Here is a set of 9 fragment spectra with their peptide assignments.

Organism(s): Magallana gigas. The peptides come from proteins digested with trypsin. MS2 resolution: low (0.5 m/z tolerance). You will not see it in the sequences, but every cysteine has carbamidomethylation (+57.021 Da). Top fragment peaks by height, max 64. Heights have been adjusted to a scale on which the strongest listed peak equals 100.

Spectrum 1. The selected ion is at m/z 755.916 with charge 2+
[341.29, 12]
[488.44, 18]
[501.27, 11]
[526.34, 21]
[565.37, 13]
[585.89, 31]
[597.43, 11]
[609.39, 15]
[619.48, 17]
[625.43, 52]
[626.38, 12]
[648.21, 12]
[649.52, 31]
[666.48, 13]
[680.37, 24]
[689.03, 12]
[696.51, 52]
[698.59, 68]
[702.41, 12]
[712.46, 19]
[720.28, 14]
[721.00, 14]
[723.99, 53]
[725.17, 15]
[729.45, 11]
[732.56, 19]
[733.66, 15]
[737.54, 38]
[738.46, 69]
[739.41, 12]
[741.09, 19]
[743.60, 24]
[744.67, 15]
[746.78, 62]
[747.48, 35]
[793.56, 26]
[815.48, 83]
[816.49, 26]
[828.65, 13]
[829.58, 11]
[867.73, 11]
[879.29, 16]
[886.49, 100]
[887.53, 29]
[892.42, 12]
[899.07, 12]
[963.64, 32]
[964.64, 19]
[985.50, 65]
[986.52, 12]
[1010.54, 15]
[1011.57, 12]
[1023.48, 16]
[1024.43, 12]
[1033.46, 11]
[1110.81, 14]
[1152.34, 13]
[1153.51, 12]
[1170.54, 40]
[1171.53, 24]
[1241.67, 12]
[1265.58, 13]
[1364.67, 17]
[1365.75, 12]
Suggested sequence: GLELLVAPNGWVDK (0.90)
PTMs: none
Chemical formula: C70H111N17O20
Calculated monoisotopic mass: 1509.8191 Da
Bond coverage: 5 of 13
Measured neutral mass: 1509.817 Da
Peak assignments:
[341.29, 12] [?]
[488.44, 18] [?]
[501.27, 11] [?]
[526.34, 21] [b5]
[565.37, 13] [?]
[585.89, 31] [?]
[597.43, 11] [a6]
[609.39, 15] [?]
[619.48, 17] [?]
[625.43, 52] [b6]
[626.38, 12] [b6 13C]
[648.21, 12] [?]
[649.52, 31] [?]
[666.48, 13] [?]
[680.37, 24] [?]
[689.03, 12] [?]
[696.51, 52] [b7]
[698.59, 68] [?]
[702.41, 12] [?]
[712.46, 19] [?]
[720.28, 14] [?]
[721.00, 14] [?]
[723.99, 53] [?]
[725.17, 15] [?]
[729.45, 11] [?]
[732.56, 19] [?]
[733.66, 15] [?]
[737.54, 38] [?]
[738.46, 69] [?]
[739.41, 12] [?]
[741.09, 19] [?]
[743.60, 24] [?]
[744.67, 15] [?]
[746.78, 62] [precursor-18^2]
[747.48, 35] [?]
[793.56, 26] [b8]
[815.48, 83] [y7]
[816.49, 26] [y7 13C]
[828.65, 13] [?]
[829.58, 11] [?]
[867.73, 11] [?]
[879.29, 16] [?]
[886.49, 100] [y8]
[887.53, 29] [y8 13C]
[892.42, 12] [?]
[899.07, 12] [?]
[963.64, 32] [?]
[964.64, 19] [?]
[985.50, 65] [y9]
[986.52, 12] [y9 13C]
[1010.54, 15] [?]
[1011.57, 12] [?]
[1023.48, 16] [?]
[1024.43, 12] [?]
[1033.46, 11] [?]
[1110.81, 14] [?]
[1152.34, 13] [?]
[1153.51, 12] [?]
[1170.54, 40] [?]
[1171.53, 24] [?]
[1241.67, 12] [?]
[1265.58, 13] [?]
[1364.67, 17] [b13]
[1365.75, 12] [b13 13C]

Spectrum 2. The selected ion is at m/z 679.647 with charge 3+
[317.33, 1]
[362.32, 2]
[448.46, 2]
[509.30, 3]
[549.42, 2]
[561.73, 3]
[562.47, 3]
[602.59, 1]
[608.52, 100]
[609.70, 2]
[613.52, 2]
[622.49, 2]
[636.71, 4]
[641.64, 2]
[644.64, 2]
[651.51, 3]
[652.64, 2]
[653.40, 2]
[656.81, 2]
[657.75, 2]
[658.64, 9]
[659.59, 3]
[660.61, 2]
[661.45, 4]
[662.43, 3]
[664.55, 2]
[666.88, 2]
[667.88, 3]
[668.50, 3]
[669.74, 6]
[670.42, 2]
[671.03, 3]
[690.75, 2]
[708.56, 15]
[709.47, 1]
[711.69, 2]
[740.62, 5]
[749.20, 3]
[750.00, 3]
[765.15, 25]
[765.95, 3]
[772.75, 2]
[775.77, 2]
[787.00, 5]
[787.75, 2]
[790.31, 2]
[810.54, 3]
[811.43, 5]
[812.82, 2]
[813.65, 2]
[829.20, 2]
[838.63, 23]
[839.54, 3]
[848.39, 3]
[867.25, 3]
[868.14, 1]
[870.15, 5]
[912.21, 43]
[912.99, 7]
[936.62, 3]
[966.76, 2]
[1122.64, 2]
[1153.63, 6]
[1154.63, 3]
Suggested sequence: DVFM(ox)LNDDELYESFKR (0.90)
PTMs: oxidation on M4
Chemical formula: C90H133N21O31S
Calculated monoisotopic mass: 2035.9197 Da
Bond coverage: 5 of 15
Measured neutral mass: 2035.919 Da
Peak assignments:
[317.33, 1] [?]
[362.32, 2] [?]
[448.46, 2] [?]
[509.30, 3] [b4]
[549.42, 2] [?]
[561.73, 3] [?]
[562.47, 3] [?]
[602.59, 1] [?]
[608.52, 100] [y14^3]
[609.70, 2] [?]
[613.52, 2] [?]
[622.49, 2] [b5]
[636.71, 4] [?]
[641.64, 2] [?]
[644.64, 2] [?]
[651.51, 3] [y10^2]
[652.64, 2] [?]
[653.40, 2] [?]
[656.81, 2] [?]
[657.75, 2] [?]
[658.64, 9] [?]
[659.59, 3] [?]
[660.61, 2] [?]
[661.45, 4] [?]
[662.43, 3] [?]
[664.55, 2] [?]
[666.88, 2] [?]
[667.88, 3] [?]
[668.50, 3] [?]
[669.74, 6] [?]
[670.42, 2] [?]
[671.03, 3] [?]
[690.75, 2] [?]
[708.56, 15] [y11^2]
[709.47, 1] [?]
[711.69, 2] [?]
[740.62, 5] [?]
[749.20, 3] [?]
[750.00, 3] [?]
[765.15, 25] [y12^2]
[765.95, 3] [?]
[772.75, 2] [?]
[775.77, 2] [?]
[787.00, 5] [?]
[787.75, 2] [?]
[790.31, 2] [?]
[810.54, 3] [?]
[811.43, 5] [y6-18]
[812.82, 2] [?]
[813.65, 2] [?]
[829.20, 2] [?]
[838.63, 23] [y13^2]
[839.54, 3] [?]
[848.39, 3] [?]
[867.25, 3] [?]
[868.14, 1] [?]
[870.15, 5] [?]
[912.21, 43] [y14^2]
[912.99, 7] [?]
[936.62, 3] [?]
[966.76, 2] [?]
[1122.64, 2] [?]
[1153.63, 6] [?]
[1154.63, 3] [?]

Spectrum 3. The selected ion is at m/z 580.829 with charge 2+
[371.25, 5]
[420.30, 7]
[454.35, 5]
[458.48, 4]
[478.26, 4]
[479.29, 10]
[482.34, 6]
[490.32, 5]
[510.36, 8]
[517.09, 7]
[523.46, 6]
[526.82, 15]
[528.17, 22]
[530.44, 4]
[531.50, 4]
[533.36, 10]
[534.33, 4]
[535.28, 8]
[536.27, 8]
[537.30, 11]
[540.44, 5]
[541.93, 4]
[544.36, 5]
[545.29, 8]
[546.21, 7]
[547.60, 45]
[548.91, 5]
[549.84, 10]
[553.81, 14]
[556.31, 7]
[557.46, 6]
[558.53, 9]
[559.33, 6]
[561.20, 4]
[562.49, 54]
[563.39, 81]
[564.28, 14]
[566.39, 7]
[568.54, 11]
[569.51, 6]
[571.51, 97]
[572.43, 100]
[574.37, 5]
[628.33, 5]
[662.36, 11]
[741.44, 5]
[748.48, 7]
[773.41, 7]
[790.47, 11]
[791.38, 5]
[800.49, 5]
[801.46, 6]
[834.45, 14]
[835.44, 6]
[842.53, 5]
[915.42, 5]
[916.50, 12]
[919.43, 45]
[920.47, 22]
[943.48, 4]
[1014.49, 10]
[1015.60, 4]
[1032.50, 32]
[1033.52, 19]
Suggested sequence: KIEQELTTAK (0.99)
PTMs: none
Chemical formula: C50H89N13O18
Calculated monoisotopic mass: 1159.6449 Da
Bond coverage: 9 of 9
Measured neutral mass: 1159.643 Da
Peak assignments:
[371.25, 5] [b3]
[420.30, 7] [y4]
[454.35, 5] [?]
[458.48, 4] [?]
[478.26, 4] [?]
[479.29, 10] [?]
[482.34, 6] [b4-17]
[490.32, 5] [?]
[510.36, 8] [?]
[517.09, 7] [?]
[523.46, 6] [?]
[526.82, 15] [?]
[528.17, 22] [?]
[530.44, 4] [?]
[531.50, 4] [?]
[533.36, 10] [y5]
[534.33, 4] [y5 13C]
[535.28, 8] [?]
[536.27, 8] [?]
[537.30, 11] [?]
[540.44, 5] [?]
[541.93, 4] [?]
[544.36, 5] [?]
[545.29, 8] [?]
[546.21, 7] [?]
[547.60, 45] [?]
[548.91, 5] [?]
[549.84, 10] [?]
[553.81, 14] [?]
[556.31, 7] [?]
[557.46, 6] [?]
[558.53, 9] [?]
[559.33, 6] [?]
[561.20, 4] [?]
[562.49, 54] [?]
[563.39, 81] [?]
[564.28, 14] [?]
[566.39, 7] [?]
[568.54, 11] [?]
[569.51, 6] [?]
[571.51, 97] [precursor-18^2]
[572.43, 100] [?]
[574.37, 5] [?]
[628.33, 5] [b5]
[662.36, 11] [y6]
[741.44, 5] [b6]
[748.48, 7] [?]
[773.41, 7] [y7-17]
[790.47, 11] [y7]
[791.38, 5] [y7 13C]
[800.49, 5] [?]
[801.46, 6] [?]
[834.45, 14] [?]
[835.44, 6] [?]
[842.53, 5] [b7]
[915.42, 5] [?]
[916.50, 12] [?]
[919.43, 45] [y8]
[920.47, 22] [y8 13C]
[943.48, 4] [b8]
[1014.49, 10] [b9]
[1015.60, 4] [?]
[1032.50, 32] [y9]
[1033.52, 19] [y9 13C]

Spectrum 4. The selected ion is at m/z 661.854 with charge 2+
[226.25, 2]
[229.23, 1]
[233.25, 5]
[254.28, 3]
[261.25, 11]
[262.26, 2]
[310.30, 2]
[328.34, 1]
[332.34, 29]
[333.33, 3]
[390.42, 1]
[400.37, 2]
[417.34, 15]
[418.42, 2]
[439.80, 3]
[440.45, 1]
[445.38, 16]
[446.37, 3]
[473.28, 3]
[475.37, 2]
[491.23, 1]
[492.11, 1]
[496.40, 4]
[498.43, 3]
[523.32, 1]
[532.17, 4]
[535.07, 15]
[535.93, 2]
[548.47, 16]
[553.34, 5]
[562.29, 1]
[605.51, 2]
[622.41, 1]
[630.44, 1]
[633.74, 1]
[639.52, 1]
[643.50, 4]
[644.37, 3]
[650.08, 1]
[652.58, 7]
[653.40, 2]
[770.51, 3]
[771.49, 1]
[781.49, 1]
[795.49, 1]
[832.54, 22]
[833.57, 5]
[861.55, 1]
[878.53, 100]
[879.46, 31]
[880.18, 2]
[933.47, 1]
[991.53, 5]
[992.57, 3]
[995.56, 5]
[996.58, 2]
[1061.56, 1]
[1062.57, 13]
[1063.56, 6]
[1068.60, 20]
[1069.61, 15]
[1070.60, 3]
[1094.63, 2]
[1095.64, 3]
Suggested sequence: IFALPEVYQSR (0.90)
PTMs: none
Chemical formula: C62H95N15O17
Calculated monoisotopic mass: 1321.7030 Da
Bond coverage: 4 of 10
Measured neutral mass: 1321.693 Da
Peak assignments:
[226.25, 2] [?]
[229.23, 1] [?]
[233.25, 5] [a2]
[254.28, 3] [?]
[261.25, 11] [b2]
[262.26, 2] [?]
[310.30, 2] [?]
[328.34, 1] [?]
[332.34, 29] [b3]
[333.33, 3] [?]
[390.42, 1] [?]
[400.37, 2] [?]
[417.34, 15] [a4]
[418.42, 2] [?]
[439.80, 3] [y7^2]
[440.45, 1] [?]
[445.38, 16] [b4]
[446.37, 3] [b4 13C]
[473.28, 3] [?]
[475.37, 2] [?]
[491.23, 1] [?]
[492.11, 1] [?]
[496.40, 4] [y8^2]
[498.43, 3] [?]
[523.32, 1] [?]
[532.17, 4] [?]
[535.07, 15] [?]
[535.93, 2] [?]
[548.47, 16] [?]
[553.34, 5] [y4]
[562.29, 1] [?]
[605.51, 2] [?]
[622.41, 1] [?]
[630.44, 1] [?]
[633.74, 1] [?]
[639.52, 1] [?]
[643.50, 4] [a6]
[644.37, 3] [?]
[650.08, 1] [?]
[652.58, 7] [?]
[653.40, 2] [?]
[770.51, 3] [b7]
[771.49, 1] [b7 13C]
[781.49, 1] [?]
[795.49, 1] [?]
[832.54, 22] [?]
[833.57, 5] [?]
[861.55, 1] [?]
[878.53, 100] [y7]
[879.46, 31] [y7 13C]
[880.18, 2] [?]
[933.47, 1] [?]
[991.53, 5] [y8]
[992.57, 3] [y8 13C]
[995.56, 5] [?]
[996.58, 2] [?]
[1061.56, 1] [?]
[1062.57, 13] [y9]
[1063.56, 6] [y9 13C]
[1068.60, 20] [?]
[1069.61, 15] [?]
[1070.60, 3] [?]
[1094.63, 2] [?]
[1095.64, 3] [?]

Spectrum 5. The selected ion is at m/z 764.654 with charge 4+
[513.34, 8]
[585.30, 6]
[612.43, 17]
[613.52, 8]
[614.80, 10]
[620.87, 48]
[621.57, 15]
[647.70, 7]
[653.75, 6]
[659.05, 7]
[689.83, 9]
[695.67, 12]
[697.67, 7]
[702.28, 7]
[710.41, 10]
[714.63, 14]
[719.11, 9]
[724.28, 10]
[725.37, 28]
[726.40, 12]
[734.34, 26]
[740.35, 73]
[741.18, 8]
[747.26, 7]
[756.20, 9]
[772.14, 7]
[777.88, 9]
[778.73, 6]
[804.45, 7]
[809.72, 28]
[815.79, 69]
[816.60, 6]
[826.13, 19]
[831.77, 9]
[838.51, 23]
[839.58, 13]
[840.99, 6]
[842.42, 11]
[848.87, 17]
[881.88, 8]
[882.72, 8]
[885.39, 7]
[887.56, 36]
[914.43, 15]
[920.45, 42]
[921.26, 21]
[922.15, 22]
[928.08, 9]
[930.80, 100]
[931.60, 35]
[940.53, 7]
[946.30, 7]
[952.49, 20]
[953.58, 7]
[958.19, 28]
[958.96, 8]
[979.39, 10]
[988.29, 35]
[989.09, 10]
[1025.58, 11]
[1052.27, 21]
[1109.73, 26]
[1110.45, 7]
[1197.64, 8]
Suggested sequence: AILSQVLLDQDPTDVALNQDEFNQLKK (0.99)
PTMs: none
Chemical formula: C134H219N35O46
Calculated monoisotopic mass: 3054.5873 Da
Bond coverage: 9 of 26
Measured neutral mass: 3054.587 Da
Peak assignments:
[513.34, 8] [b5]
[585.30, 6] [?]
[612.43, 17] [b6]
[613.52, 8] [b6 13C]
[614.80, 10] [?]
[620.87, 48] [y16^3]
[621.57, 15] [?]
[647.70, 7] [?]
[653.75, 6] [?]
[659.05, 7] [?]
[689.83, 9] [?]
[695.67, 12] [?]
[697.67, 7] [?]
[702.28, 7] [?]
[710.41, 10] [?]
[714.63, 14] [?]
[719.11, 9] [?]
[724.28, 10] [?]
[725.37, 28] [b7]
[726.40, 12] [b7 13C]
[734.34, 26] [?]
[740.35, 73] [y19^3]
[741.18, 8] [?]
[747.26, 7] [?]
[756.20, 9] [?]
[772.14, 7] [?]
[777.88, 9] [?]
[778.73, 6] [?]
[804.45, 7] [?]
[809.72, 28] [?]
[815.79, 69] [y21^3]
[816.60, 6] [?]
[826.13, 19] [?]
[831.77, 9] [y14^2 or b16-18^2]
[838.51, 23] [b8]
[839.58, 13] [b8 13C]
[840.99, 6] [?]
[842.42, 11] [?]
[848.87, 17] [?]
[881.88, 8] [y15^2]
[882.72, 8] [?]
[885.39, 7] [?]
[887.56, 36] [?]
[914.43, 15] [?]
[920.45, 42] [y24^3]
[921.26, 21] [?]
[922.15, 22] [?]
[928.08, 9] [?]
[930.80, 100] [y16^2]
[931.60, 35] [?]
[940.53, 7] [?]
[946.30, 7] [?]
[952.49, 20] [?]
[953.58, 7] [?]
[958.19, 28] [?]
[958.96, 8] [?]
[979.39, 10] [?]
[988.29, 35] [y17^2]
[989.09, 10] [?]
[1025.58, 11] [?]
[1052.27, 21] [y18^2]
[1109.73, 26] [y19^2]
[1110.45, 7] [?]
[1197.64, 8] [?]

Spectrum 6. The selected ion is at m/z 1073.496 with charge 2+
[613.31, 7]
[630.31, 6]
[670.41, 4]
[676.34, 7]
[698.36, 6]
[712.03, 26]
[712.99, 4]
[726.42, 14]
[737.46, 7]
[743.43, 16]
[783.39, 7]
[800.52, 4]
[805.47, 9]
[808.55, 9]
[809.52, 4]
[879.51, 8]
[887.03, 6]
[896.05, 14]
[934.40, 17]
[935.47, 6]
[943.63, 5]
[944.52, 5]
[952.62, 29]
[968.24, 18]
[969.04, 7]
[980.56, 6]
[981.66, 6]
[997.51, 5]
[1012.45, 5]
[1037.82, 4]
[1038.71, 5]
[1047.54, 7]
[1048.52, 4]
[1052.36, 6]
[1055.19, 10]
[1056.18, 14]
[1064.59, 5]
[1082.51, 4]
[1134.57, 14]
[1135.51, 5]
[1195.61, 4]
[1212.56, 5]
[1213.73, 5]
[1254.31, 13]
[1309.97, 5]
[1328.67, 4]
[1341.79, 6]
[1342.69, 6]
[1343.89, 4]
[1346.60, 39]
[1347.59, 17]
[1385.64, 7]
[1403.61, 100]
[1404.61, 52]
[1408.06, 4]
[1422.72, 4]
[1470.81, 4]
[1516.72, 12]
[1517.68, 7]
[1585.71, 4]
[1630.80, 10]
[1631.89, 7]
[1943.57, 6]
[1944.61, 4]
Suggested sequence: LEICNLGPDSLEEDELDGK (0.99)
PTMs: only the fixed ones
Chemical formula: C89H144N22O37S
Calculated monoisotopic mass: 2144.9783 Da
Bond coverage: 12 of 18
Measured neutral mass: 2144.977 Da
Peak assignments:
[613.31, 7] [b5-17]
[630.31, 6] [b5]
[670.41, 4] [?]
[676.34, 7] [y6]
[698.36, 6] [?]
[712.03, 26] [?]
[712.99, 4] [?]
[726.42, 14] [b6-17]
[737.46, 7] [?]
[743.43, 16] [b6]
[783.39, 7] [b7-17]
[800.52, 4] [b7]
[805.47, 9] [y7]
[808.55, 9] [?]
[809.52, 4] [?]
[879.51, 8] [b8-18]
[887.03, 6] [?]
[896.05, 14] [y16^2]
[934.40, 17] [y8]
[935.47, 6] [y8 13C]
[943.63, 5] [?]
[944.52, 5] [?]
[952.62, 29] [y17^2]
[968.24, 18] [?]
[969.04, 7] [?]
[980.56, 6] [?]
[981.66, 6] [?]
[997.51, 5] [?]
[1012.45, 5] [b9]
[1037.82, 4] [?]
[1038.71, 5] [?]
[1047.54, 7] [y9]
[1048.52, 4] [y9 13C]
[1052.36, 6] [?]
[1055.19, 10] [?]
[1056.18, 14] [?]
[1064.59, 5] [precursor-18^2]
[1082.51, 4] [b10-17]
[1134.57, 14] [y10]
[1135.51, 5] [y10 13C]
[1195.61, 4] [b11-17]
[1212.56, 5] [b11]
[1213.73, 5] [b11 13C]
[1254.31, 13] [?]
[1309.97, 5] [?]
[1328.67, 4] [y12-18]
[1341.79, 6] [b12]
[1342.69, 6] [?]
[1343.89, 4] [?]
[1346.60, 39] [y12]
[1347.59, 17] [y12 13C]
[1385.64, 7] [y13-18]
[1403.61, 100] [y13]
[1404.61, 52] [y13 13C]
[1408.06, 4] [?]
[1422.72, 4] [?]
[1470.81, 4] [b13]
[1516.72, 12] [y14]
[1517.68, 7] [y14 13C]
[1585.71, 4] [b14]
[1630.80, 10] [y15]
[1631.89, 7] [y15 13C]
[1943.57, 6] [?]
[1944.61, 4] [?]

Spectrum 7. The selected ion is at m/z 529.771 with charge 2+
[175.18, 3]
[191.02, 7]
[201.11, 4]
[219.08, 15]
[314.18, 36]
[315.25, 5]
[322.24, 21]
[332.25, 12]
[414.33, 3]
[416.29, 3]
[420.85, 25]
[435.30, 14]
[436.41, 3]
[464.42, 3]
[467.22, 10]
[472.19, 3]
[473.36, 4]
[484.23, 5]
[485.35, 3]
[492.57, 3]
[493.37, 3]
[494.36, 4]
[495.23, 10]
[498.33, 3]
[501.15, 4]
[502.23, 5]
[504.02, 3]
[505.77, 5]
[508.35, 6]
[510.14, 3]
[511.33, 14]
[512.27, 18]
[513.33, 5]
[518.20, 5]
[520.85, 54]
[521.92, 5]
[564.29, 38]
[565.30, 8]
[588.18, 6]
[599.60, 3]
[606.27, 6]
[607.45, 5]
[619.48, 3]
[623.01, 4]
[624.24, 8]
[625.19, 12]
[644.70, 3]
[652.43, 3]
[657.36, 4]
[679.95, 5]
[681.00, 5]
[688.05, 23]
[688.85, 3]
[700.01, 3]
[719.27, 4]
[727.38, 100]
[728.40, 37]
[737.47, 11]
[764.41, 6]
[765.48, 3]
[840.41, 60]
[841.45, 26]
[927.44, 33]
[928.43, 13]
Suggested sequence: MSIYELFR (0.99)
PTMs: none
Chemical formula: C49H75N11O13S
Calculated monoisotopic mass: 1057.5267 Da
Bond coverage: 7 of 7
Measured neutral mass: 1057.527 Da
Peak assignments:
[175.18, 3] [y1]
[191.02, 7] [a2]
[201.11, 4] [b2-18]
[219.08, 15] [b2]
[314.18, 36] [b3-18]
[315.25, 5] [?]
[322.24, 21] [y2]
[332.25, 12] [b3]
[414.33, 3] [?]
[416.29, 3] [?]
[420.85, 25] [y6^2]
[435.30, 14] [y3]
[436.41, 3] [y3 13C]
[464.42, 3] [?]
[467.22, 10] [a4]
[472.19, 3] [?]
[473.36, 4] [?]
[484.23, 5] [?]
[485.35, 3] [?]
[492.57, 3] [?]
[493.37, 3] [?]
[494.36, 4] [?]
[495.23, 10] [b4]
[498.33, 3] [?]
[501.15, 4] [?]
[502.23, 5] [?]
[504.02, 3] [?]
[505.77, 5] [?]
[508.35, 6] [?]
[510.14, 3] [?]
[511.33, 14] [?]
[512.27, 18] [?]
[513.33, 5] [?]
[518.20, 5] [?]
[520.85, 54] [precursor-18^2]
[521.92, 5] [?]
[564.29, 38] [y4]
[565.30, 8] [y4 13C]
[588.18, 6] [?]
[599.60, 3] [?]
[606.27, 6] [b5-18]
[607.45, 5] [?]
[619.48, 3] [?]
[623.01, 4] [?]
[624.24, 8] [b5]
[625.19, 12] [?]
[644.70, 3] [?]
[652.43, 3] [?]
[657.36, 4] [?]
[679.95, 5] [?]
[681.00, 5] [?]
[688.05, 23] [?]
[688.85, 3] [?]
[700.01, 3] [?]
[719.27, 4] [b6-18]
[727.38, 100] [y5]
[728.40, 37] [y5 13C]
[737.47, 11] [b6]
[764.41, 6] [?]
[765.48, 3] [?]
[840.41, 60] [y6]
[841.45, 26] [y6 13C]
[927.44, 33] [y7]
[928.43, 13] [y7 13C]

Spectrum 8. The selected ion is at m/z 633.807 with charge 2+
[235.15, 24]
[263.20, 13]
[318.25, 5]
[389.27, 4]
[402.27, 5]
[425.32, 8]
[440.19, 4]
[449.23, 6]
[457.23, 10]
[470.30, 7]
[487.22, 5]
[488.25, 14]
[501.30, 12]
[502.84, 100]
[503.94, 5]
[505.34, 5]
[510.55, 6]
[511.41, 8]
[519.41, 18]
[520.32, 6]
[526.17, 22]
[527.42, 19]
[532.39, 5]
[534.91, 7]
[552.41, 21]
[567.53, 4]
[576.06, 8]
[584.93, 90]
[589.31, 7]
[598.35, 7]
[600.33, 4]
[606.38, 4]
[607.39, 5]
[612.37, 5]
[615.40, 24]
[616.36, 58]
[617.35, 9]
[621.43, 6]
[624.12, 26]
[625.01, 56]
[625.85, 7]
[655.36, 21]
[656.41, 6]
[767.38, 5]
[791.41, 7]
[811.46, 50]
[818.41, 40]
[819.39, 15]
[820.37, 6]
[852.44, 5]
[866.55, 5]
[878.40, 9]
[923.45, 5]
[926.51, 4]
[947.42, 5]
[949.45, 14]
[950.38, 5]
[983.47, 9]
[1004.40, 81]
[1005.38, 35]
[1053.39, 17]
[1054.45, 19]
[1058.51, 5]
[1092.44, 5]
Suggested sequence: YVGEYETHLR (0.99)
PTMs: none
Chemical formula: C57H83N15O18
Calculated monoisotopic mass: 1265.6041 Da
Bond coverage: 8 of 9
Measured neutral mass: 1265.599 Da
Peak assignments:
[235.15, 24] [a2]
[263.20, 13] [b2]
[318.25, 5] [?]
[389.27, 4] [?]
[402.27, 5] [?]
[425.32, 8] [y3]
[440.19, 4] [?]
[449.23, 6] [b4]
[457.23, 10] [?]
[470.30, 7] [?]
[487.22, 5] [?]
[488.25, 14] [?]
[501.30, 12] [?]
[502.84, 100] [y8^2]
[503.94, 5] [?]
[505.34, 5] [?]
[510.55, 6] [?]
[511.41, 8] [?]
[519.41, 18] [?]
[520.32, 6] [?]
[526.17, 22] [y4]
[527.42, 19] [?]
[532.39, 5] [?]
[534.91, 7] [?]
[552.41, 21] [y9^2]
[567.53, 4] [?]
[576.06, 8] [?]
[584.93, 90] [?]
[589.31, 7] [?]
[598.35, 7] [?]
[600.33, 4] [?]
[606.38, 4] [?]
[607.39, 5] [?]
[612.37, 5] [b5]
[615.40, 24] [?]
[616.36, 58] [?]
[617.35, 9] [?]
[621.43, 6] [?]
[624.12, 26] [?]
[625.01, 56] [precursor-18^2]
[625.85, 7] [?]
[655.36, 21] [y5]
[656.41, 6] [y5 13C]
[767.38, 5] [?]
[791.41, 7] [?]
[811.46, 50] [?]
[818.41, 40] [y6]
[819.39, 15] [y6 13C]
[820.37, 6] [?]
[852.44, 5] [?]
[866.55, 5] [?]
[878.40, 9] [?]
[923.45, 5] [?]
[926.51, 4] [?]
[947.42, 5] [y7]
[949.45, 14] [?]
[950.38, 5] [?]
[983.47, 9] [?]
[1004.40, 81] [y8]
[1005.38, 35] [y8 13C]
[1053.39, 17] [?]
[1054.45, 19] [?]
[1058.51, 5] [?]
[1092.44, 5] [b9]

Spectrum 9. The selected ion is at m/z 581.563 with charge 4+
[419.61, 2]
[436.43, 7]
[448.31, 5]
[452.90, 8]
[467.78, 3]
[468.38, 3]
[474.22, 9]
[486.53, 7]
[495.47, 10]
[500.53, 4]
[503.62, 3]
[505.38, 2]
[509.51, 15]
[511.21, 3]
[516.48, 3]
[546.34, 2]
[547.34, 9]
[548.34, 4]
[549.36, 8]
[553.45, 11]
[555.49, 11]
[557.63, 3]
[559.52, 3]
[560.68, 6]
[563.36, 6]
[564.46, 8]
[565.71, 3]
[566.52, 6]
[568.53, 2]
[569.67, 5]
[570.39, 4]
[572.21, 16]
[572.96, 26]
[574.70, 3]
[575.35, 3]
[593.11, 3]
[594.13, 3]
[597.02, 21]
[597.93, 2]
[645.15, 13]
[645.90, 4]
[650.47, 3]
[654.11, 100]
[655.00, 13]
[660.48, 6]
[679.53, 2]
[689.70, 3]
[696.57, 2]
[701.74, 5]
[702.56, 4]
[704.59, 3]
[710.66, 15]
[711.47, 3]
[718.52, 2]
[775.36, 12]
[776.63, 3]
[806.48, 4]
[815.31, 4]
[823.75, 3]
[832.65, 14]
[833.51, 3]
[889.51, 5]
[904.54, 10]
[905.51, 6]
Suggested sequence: KYGVVLDEINSSHPPELQAVK (0.90)
PTMs: none
Chemical formula: C104H167N27O33
Calculated monoisotopic mass: 2322.2220 Da
Bond coverage: 7 of 20
Measured neutral mass: 2322.223 Da
Peak assignments:
[419.61, 2] [?]
[436.43, 7] [?]
[448.31, 5] [b4]
[452.90, 8] [?]
[467.78, 3] [?]
[468.38, 3] [?]
[474.22, 9] [y13^3]
[486.53, 7] [?]
[495.47, 10] [?]
[500.53, 4] [?]
[503.62, 3] [?]
[505.38, 2] [?]
[509.51, 15] [b9^2]
[511.21, 3] [?]
[516.48, 3] [?]
[546.34, 2] [?]
[547.34, 9] [b5]
[548.34, 4] [b5 13C]
[549.36, 8] [?]
[553.45, 11] [y10^2]
[555.49, 11] [y15^3]
[557.63, 3] [?]
[559.52, 3] [?]
[560.68, 6] [?]
[563.36, 6] [?]
[564.46, 8] [?]
[565.71, 3] [?]
[566.52, 6] [?]
[568.53, 2] [?]
[569.67, 5] [?]
[570.39, 4] [?]
[572.21, 16] [?]
[572.96, 26] [?]
[574.70, 3] [?]
[575.35, 3] [?]
[593.11, 3] [?]
[594.13, 3] [?]
[597.02, 21] [y11^2]
[597.93, 2] [?]
[645.15, 13] [?]
[645.90, 4] [?]
[650.47, 3] [?]
[654.11, 100] [y12^2]
[655.00, 13] [?]
[660.48, 6] [b6]
[679.53, 2] [?]
[689.70, 3] [?]
[696.57, 2] [?]
[701.74, 5] [?]
[702.56, 4] [?]
[704.59, 3] [?]
[710.66, 15] [y13^2]
[711.47, 3] [?]
[718.52, 2] [?]
[775.36, 12] [b7 or y14^2]
[776.63, 3] [?]
[806.48, 4] [?]
[815.31, 4] [?]
[823.75, 3] [?]
[832.65, 14] [y15^2]
[833.51, 3] [?]
[889.51, 5] [?]
[904.54, 10] [b8]
[905.51, 6] [b8 13C]